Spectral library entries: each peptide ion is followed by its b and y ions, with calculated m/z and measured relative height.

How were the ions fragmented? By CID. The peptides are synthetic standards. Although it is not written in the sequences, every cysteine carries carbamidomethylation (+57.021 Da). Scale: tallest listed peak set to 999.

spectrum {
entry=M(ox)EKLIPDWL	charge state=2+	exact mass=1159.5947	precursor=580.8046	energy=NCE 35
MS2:
631.348 (999) "b5"
530.261 (828) "y4"
515.257 (664) "b8(2+)"
843.428 (126) "b7"
318.181 (52) "y2"
518.264 (34) "b4"
1029.507 (32) "b8"
643.345 (29) "y5"
728.401 (18) "b6"
884.524 (9) "y7"
405.180 (9) "b3"
277.085 (8) "b2"
433.208 (6) "y3"
756.429 (5) "y6"
422.218 (4) "b7(2+)"
316.178 (3) "b5(2+)"
364.704 (2) "b6(2+)"
1013.567 (2) "y8"
507.287 (1) "y8(2+)"
}

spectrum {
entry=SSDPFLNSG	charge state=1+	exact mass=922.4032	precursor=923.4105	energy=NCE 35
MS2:
647.304 (999) "b6"
761.346 (907) "b7"
634.320 (780) "y6"
848.378 (671) "b8"
749.346 (198) "y7"
534.219 (133) "b5"
390.198 (26) "y4"
537.267 (16) "y5"
387.151 (6) "b4"
277.114 (3) "y3"
290.098 (3) "b3"
836.378 (2) "y8"
}

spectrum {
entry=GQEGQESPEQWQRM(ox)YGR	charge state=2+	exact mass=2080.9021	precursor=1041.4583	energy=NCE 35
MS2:
884.397 (999) "y14(2+)"
727.336 (581) "y11(2+)"
942.380 (219) "b9"
1140.537 (210) "y8"
1012.478 (173) "y7"
948.918 (155) "y15(2+)"
1540.677 (82) "b13"
716.285 (81) "b7"
395.204 (66) "y3"
629.253 (54) "b6"
570.772 (52) "y8(2+)"
1907.798 (51) "b16"
844.360 (47) "b14(2+)"
698.340 (45) "y5"
542.239 (45) "y4"
1453.664 (43) "y11"
1070.438 (40) "b10"
683.820 (37) "y10(2+)"
1256.518 (36) "b11"
315.130 (34) "b3"
635.293 (33) "y9(2+)"
791.857 (30) "y12(2+)"
500.210 (26) "b5"
1687.713 (25) "b14"
1850.776 (25) "b15"
826.399 (24) "y6"
1366.632 (19) "y10"
1384.576 (17) "b12"
1269.579 (13) "y9"
372.151 (11) "b4"
1710.765 (2) "y13"
1582.707 (2) "y12"
}

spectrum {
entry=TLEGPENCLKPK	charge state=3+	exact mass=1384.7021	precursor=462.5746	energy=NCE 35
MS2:
586.292 (999) "y10(2+)"
521.771 (301) "y9(2+)"
215.139 (157) "b2"
344.182 (78) "b3"
493.260 (54) "y8(2+)"
642.834 (52) "y11(2+)"
244.166 (20) "y2"
380.213 (17) "y6(2+)"
401.203 (11) "b4"
372.261 (10) "y3"
645.375 (10) "y5"
147.113 (9) "y1"
571.779 (7) "b10(2+)"
485.345 (7) "y4"
627.298 (6) "b6"
759.418 (6) "y6"
498.256 (6) "b5"
323.191 (6) "y5(2+)"
186.634 (5) "y3(2+)"
243.176 (4) "y4(2+)"
741.341 (1) "b7"
888.461 (1) "y7"
1014.456 (1) "b9"
985.514 (1) "y8"
1042.535 (1) "y9"
901.372 (1) "b8"
}

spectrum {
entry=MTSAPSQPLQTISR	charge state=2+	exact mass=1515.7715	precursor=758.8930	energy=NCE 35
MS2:
1126.621 (999) "y10"
814.478 (826) "y7"
563.814 (698) "y10(2+)"
599.333 (164) "y11(2+)"
642.849 (138) "y12(2+)"
703.308 (136) "b7"
476.283 (131) "y4"
942.537 (100) "y8"
1029.569 (83) "y9"
391.165 (75) "b4"
604.341 (65) "y5"
1041.503 (47) "b10"
262.151 (43) "y2"
693.373 (37) "y13(2+)"
1284.691 (36) "y12"
1197.659 (34) "y11"
1255.635 (29) "b12"
375.235 (27) "y3"
717.425 (26) "y6"
233.095 (24) "b2"
471.772 (24) "y8(2+)"
913.445 (20) "b9"
575.249 (17) "b6"
1142.551 (13) "b11"
320.127 (12) "b3"
1342.667 (12) "b13"
515.288 (11) "y9(2+)"
488.217 (11) "b5"
407.743 (7) "y7(2+)"
800.361 (6) "b8"
1385.738 (4) "y13"
}

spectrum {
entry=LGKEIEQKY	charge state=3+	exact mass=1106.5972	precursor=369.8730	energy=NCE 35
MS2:
497.764 (999) "y8(2+)"
469.253 (71) "y7(2+)"
438.235 (50) "y3"
335.692 (31) "b6(2+)"
182.081 (27) "y1"
567.277 (25) "y4"
428.250 (16) "b4"
541.334 (16) "b5"
463.769 (16) "b8(2+)"
271.171 (10) "b5(2+)"
310.176 (10) "y2"
171.113 (9) "b2"
340.684 (8) "y5(2+)"
809.404 (8) "y6"
299.208 (6) "b3"
798.436 (5) "b7"
680.361 (5) "y5"
284.142 (5) "y4(2+)"
670.377 (4) "b6"
219.621 (3) "y3(2+)"
214.629 (2) "b4(2+)"
405.206 (1) "y6(2+)"
150.108 (1) "b3(2+)"
}

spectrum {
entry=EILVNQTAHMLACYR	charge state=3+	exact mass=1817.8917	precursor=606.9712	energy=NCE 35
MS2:
682.814 (999) "y11(2+)"
732.348 (287) "y12(2+)"
788.890 (263) "y13(2+)"
561.763 (104) "y9(2+)"
338.182 (100) "y2"
625.792 (93) "y10(2+)"
625.832 (93) "b11(2+)"
569.250 (82) "y4"
569.290 (82) "b10(2+)"
569.329 (82) "b5"
475.720 (30) "y7(2+)"
511.239 (25) "y8(2+)"
498.213 (21) "y3"
243.134 (17) "b2"
455.286 (12) "b4"
356.218 (12) "b3"
798.436 (10) "b7"
813.375 (5) "y6"
503.769 (5) "b9(2+)"
285.129 (4) "y4(2+)"
661.350 (3) "b12(2+)"
341.671 (3) "y5(2+)"
697.388 (3) "b6"
741.366 (2) "b13(2+)"
845.432 (1) "y14(2+)"
869.473 (1) "b8"
822.897 (1) "b14(2+)"
175.119 (1) "y1"
1021.471 (1) "y8"
950.434 (1) "y7"
1122.518 (1) "y9"
1137.572 (1) "b10"
249.610 (1) "y3(2+)"
1250.577 (1) "y10"
1250.656 (1) "b11"
}

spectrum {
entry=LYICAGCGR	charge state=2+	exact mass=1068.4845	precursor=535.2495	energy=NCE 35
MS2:
793.344 (999) "y7"
680.260 (920) "y6"
397.176 (705) "y7(2+)"
277.155 (654) "b2"
520.230 (449) "y5"
449.193 (437) "y4"
478.707 (254) "y8(2+)"
390.239 (218) "b3"
621.307 (182) "b5"
550.269 (89) "b4"
392.171 (88) "y3"
838.359 (55) "b7"
232.140 (50) "y2"
895.380 (43) "b8"
678.328 (38) "b6"
956.408 (38) "y8"
175.119 (29) "y1"
225.100 (18) "y4(2+)"
340.634 (10) "y6(2+)"
}

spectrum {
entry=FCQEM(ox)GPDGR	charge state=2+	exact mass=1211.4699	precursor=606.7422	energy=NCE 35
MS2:
905.378 (999) "y8"
501.242 (759) "y5"
777.320 (528) "y7"
648.277 (465) "y6"
533.208 (438) "y9(2+)"
308.106 (420) "b2"
981.344 (314) "b8"
444.220 (306) "y4"
565.208 (299) "b4"
712.243 (288) "b5"
232.140 (275) "y2"
436.165 (117) "b3"
769.264 (111) "b6"
453.193 (74) "y8(2+)"
1065.409 (49) "y9"
1038.366 (34) "b9"
347.167 (27) "y3"
866.317 (22) "b7"
175.119 (12) "y1"
324.642 (11) "y6(2+)"
389.163 (9) "y7(2+)"
251.124 (4) "y5(2+)"
}

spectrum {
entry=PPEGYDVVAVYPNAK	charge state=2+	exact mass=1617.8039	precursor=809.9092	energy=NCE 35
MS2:
429.246 (999) "y4"
592.309 (935) "y5"
1027.510 (906) "b10"
1190.573 (829) "b11"
761.383 (704) "y14(2+)"
659.267 (645) "b6"
762.414 (555) "y7"
960.551 (498) "y9"
857.404 (440) "b8"
928.441 (414) "b9"
861.483 (394) "y8"
1075.578 (232) "y10"
758.336 (220) "b7"
691.377 (209) "y6"
544.240 (199) "b5"
1295.663 (159) "y12"
324.155 (99) "b3"
1424.706 (72) "y13"
1472.706 (71) "b14"
332.193 (68) "y3"
1238.642 (52) "y11"
1401.668 (51) "b13"
1521.758 (51) "y14"
381.177 (37) "b4"
431.245 (9) "y8(2+)"
1287.626 (8) "b12"
648.335 (5) "y12(2+)"
538.293 (4) "y10(2+)"
}

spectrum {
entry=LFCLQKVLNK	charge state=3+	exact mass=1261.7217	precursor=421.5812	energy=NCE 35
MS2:
575.326 (999) "y9(2+)"
501.792 (939) "y8(2+)"
501.794 (939) "b8(2+)"
261.156 (112) "y2"
261.160 (112) "b2"
374.240 (51) "y3"
473.308 (48) "y4"
601.403 (25) "y5"
301.205 (24) "y5(2+)"
662.333 (15) "b5"
445.252 (10) "b7(2+)"
395.718 (10) "b6(2+)"
365.235 (10) "y6(2+)"
729.462 (9) "y6"
790.428 (8) "b6"
534.274 (7) "b4"
889.496 (7) "b7"
147.113 (6) "y1"
237.158 (6) "y4(2+)"
842.546 (5) "y7"
1002.576 (3) "y8"
1002.581 (3) "b8"
187.624 (1) "y3(2+)"
131.081 (1) "y2(2+)"
421.777 (1) "y7(2+)"
}

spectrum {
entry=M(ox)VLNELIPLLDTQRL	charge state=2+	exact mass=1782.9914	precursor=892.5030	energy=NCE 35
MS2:
955.557 (999) "y8"
829.449 (301) "b7"
1068.641 (144) "y9"
632.336 (109) "y5"
716.365 (82) "b6"
1181.725 (56) "y10"
1152.670 (54) "b10"
745.420 (44) "y6"
517.309 (36) "y4"
603.281 (35) "b5"
1424.811 (34) "y12"
1039.586 (22) "b9"
1310.768 (22) "y11"
360.195 (20) "b3"
769.451 (15) "y13(2+)"
818.985 (15) "y14(2+)"
1537.895 (14) "y13"
1267.697 (13) "b11"
858.504 (12) "y7"
474.238 (10) "b4"
926.502 (6) "b8"
416.262 (6) "y3"
1496.803 (5) "b13"
1368.744 (5) "b12"
288.203 (4) "y2"
712.909 (3) "y12(2+)"
478.282 (1) "y8(2+)"
591.366 (1) "y10(2+)"
1652.904 (1) "b14"
1636.963 (1) "y14"
247.111 (1) "b2"
}

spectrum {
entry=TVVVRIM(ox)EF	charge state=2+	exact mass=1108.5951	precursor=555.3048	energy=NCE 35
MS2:
909.486 (999) "y7"
201.123 (318) "b2"
810.418 (301) "y6"
455.247 (292) "y7(2+)"
815.481 (270) "b7"
472.765 (243) "b8(2+)"
711.349 (163) "y5"
300.192 (145) "b3"
442.164 (99) "y3"
668.445 (91) "b6"
944.523 (88) "b8"
295.129 (74) "y2"
399.260 (60) "b4"
166.086 (21) "y1"
278.184 (15) "b5(2+)"
555.248 (5) "y4"
555.361 (5) "b5"
408.244 (5) "b7(2+)"
405.713 (3) "y6(2+)"
1008.555 (1) "y8"
}

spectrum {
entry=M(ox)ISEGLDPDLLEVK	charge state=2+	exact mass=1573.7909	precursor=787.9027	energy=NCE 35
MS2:
813.472 (999) "y7"
928.499 (820) "y8"
1314.679 (625) "y12"
1098.604 (602) "y10"
762.334 (531) "b7"
1227.647 (244) "y11"
647.307 (205) "b6"
1041.583 (185) "y9"
261.127 (151) "b2"
488.308 (118) "y4"
477.201 (107) "b4"
1200.582 (104) "b11"
601.392 (96) "y5"
1329.624 (89) "b12"
1087.498 (87) "b10"
348.159 (83) "b3"
375.224 (74) "y3"
1428.693 (74) "b13"
534.223 (66) "b5"
974.414 (48) "b9"
657.843 (30) "y12(2+)"
716.419 (30) "y6"
246.181 (30) "y2"
714.385 (10) "y13(2+)"
614.327 (9) "y11(2+)"
1427.763 (6) "y13"
859.387 (4) "b8"
407.239 (3) "y7(2+)"
549.806 (3) "y10(2+)"
464.753 (2) "y8(2+)"
}